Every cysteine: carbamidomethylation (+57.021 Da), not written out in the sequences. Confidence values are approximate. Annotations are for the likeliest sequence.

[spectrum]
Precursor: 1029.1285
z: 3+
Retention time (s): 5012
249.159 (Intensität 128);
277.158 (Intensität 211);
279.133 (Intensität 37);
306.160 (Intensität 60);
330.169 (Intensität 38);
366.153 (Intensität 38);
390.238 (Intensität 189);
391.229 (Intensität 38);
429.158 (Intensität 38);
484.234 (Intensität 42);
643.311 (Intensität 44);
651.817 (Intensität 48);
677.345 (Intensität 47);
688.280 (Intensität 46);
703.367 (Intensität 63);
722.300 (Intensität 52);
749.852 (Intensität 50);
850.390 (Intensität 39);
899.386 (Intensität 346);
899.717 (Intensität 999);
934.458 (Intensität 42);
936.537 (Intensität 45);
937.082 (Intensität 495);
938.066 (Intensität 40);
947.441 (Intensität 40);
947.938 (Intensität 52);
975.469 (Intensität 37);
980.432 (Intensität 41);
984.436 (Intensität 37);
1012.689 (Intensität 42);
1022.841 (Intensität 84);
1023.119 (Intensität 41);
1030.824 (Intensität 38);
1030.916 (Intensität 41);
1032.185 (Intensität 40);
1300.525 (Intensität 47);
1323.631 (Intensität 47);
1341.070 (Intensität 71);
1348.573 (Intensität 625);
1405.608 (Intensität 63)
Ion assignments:
722.300  y6
850.390  y7 +K
1348.573  y23^2+
899.386  y23^3+
937.082  y24^3+ +L
277.158  b2 +YL
390.238  b3 +L
703.367  b6 +PSE
947.441  b8 +DE
1341.070  b23^2+
249.159  a2
1023.119  prec-H2O^3+
330.169  ISE internal
899.717  y23^3+ M+1
ID: YLLPSEDENMDISELEDEIKDSDTER
Confidence: 0.90
Other possibilities: none close
Mods: none | Elemental formula: C128H201N31O55S | Theoretical neutral mass: 3084.3605 Da | Error: +1.0 ppm | Intensity explained: 74% | Bond coverage: 7 of 25 | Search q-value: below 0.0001 | Precursor neutral mass: 3084.364 Da

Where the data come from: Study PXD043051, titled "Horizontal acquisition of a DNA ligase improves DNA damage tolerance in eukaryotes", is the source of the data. Sample organism: Adineta vaga. Experimental condition: material: whole animal soluble protein extract. Protein cleavage by trypsin. Instrument for these spectra: timsTOF Pro.